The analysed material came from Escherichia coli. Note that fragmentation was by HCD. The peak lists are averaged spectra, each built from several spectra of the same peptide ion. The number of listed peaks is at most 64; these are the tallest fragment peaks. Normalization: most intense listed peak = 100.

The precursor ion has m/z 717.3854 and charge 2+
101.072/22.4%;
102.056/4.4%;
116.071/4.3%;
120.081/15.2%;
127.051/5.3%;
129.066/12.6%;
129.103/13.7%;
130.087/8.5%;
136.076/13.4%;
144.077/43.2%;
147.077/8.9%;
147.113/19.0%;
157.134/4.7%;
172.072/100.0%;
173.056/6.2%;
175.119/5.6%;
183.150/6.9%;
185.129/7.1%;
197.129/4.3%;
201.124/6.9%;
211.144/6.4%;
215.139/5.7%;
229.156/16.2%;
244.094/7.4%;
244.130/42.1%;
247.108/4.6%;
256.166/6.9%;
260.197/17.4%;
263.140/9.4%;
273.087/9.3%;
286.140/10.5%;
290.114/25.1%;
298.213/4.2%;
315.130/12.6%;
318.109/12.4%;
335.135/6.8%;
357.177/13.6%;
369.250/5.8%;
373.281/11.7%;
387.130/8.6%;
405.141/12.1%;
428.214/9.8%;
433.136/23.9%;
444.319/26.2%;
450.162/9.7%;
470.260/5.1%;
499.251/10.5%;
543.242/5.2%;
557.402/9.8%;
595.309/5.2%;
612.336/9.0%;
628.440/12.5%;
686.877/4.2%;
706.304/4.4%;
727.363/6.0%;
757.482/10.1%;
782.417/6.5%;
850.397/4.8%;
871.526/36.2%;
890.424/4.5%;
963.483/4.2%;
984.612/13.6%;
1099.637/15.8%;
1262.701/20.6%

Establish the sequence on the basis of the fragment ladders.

With a charge of 2+, the precursor at m/z 717.3854 amounts to 1432.756 Da as a neutral molecule.

y series (read from the C-terminus; start 19.018, water plus a proton):
y1 147.113: +128.095 = K
y2 260.197: +113.084 = L/I
y3 373.281: +113.084 = L/I
y4 444.319: +71.038 = A
y5 557.402: +113.083 = L/I
y6 628.440: +71.038 = A
y7 757.482: +129.042 = E
y8 871.526: +114.044 = N
y9 984.612: +113.086 = L/I
y10 1099.637: +115.025 = D
y11 1262.701: +163.064 = Y
Subtract the last y ion from the whole peptide (MH+): 171.06 = possibly G + N

b ions in order from the N-terminus, measured from a proton (1.007):
b 172.072: +171.065 = possibly G + N
b 335.135: +163.063 = Y
b 450.162: +115.027 = D

These singly charged ions give only part of the sequence: [gap 171.065]YDLNEALALLK. Read L as L or I.

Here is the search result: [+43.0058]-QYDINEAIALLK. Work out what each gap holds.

171.065 = [+43.0058]-Q (calculated 171.064)
Whole peptide: calculated 1432.756 Da, measured 1432.756.

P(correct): 0.99
Matched peaks:
- imm Q, 101.072
- imm E, 102.056
- y1-H2O, 129.103
- y1-NH3, 130.087
- imm Y, 136.076
- a1, 144.077
- y1, 147.113
- int. AI-CO, 157.134
- b1, 172.072
- int. AI, 185.129
- int. NE, 244.094
- int. AIA, 256.166
- y2, 260.197
- int. IAL, 298.213
- int. NEA, 315.130
- b2-NH3, 318.109
- b2, 335.135
- int. INE, 357.177
- int. AIAL, 369.250
- y3, 373.281
- int. INEA, 428.214
- b3-NH3, 433.136
- y4, 444.319
- b3, 450.162
- y5, 557.402
- y6, 628.440
- y7, 757.482
- y8, 871.526
- y9, 984.612
- y10, 1099.637
- y11, 1262.701